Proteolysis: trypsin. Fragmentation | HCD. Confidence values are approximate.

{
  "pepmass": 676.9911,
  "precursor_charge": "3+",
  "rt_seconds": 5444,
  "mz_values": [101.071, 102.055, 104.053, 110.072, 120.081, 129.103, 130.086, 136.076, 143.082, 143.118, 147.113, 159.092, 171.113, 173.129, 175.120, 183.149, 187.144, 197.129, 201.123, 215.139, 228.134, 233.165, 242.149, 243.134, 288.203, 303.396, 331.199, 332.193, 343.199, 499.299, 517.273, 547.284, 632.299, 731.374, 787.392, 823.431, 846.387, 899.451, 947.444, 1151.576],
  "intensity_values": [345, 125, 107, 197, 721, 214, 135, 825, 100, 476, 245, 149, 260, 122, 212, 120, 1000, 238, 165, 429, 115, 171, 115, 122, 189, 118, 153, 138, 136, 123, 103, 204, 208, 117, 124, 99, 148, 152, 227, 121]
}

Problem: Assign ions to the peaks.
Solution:
175.120,y(1)
288.203,y(2)
517.273,y(4)
632.299,y(5)
731.374,y(6)
846.387,y(7)
947.444,y(8)
171.113,b(2)
242.149,b(3)
143.118,a(2)
101.071,imm(Q)
120.081,imm(F)
136.076,imm(Y)

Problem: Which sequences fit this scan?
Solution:
1. GIADFLSSYQTDVDNDLR	confident, 99%

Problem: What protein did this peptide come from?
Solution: Fibrinogen gamma chain (Fgg, Q8VCM7, Mus musculus), residues 49 to 66.

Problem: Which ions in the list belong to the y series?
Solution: y1, y2, y4, y5, y6, y7 and y8.

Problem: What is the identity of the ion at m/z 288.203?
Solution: For m/z 288.203, the assignment is y(2): the last 2 residues (LR), charge 1+.

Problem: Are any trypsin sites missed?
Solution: There are none.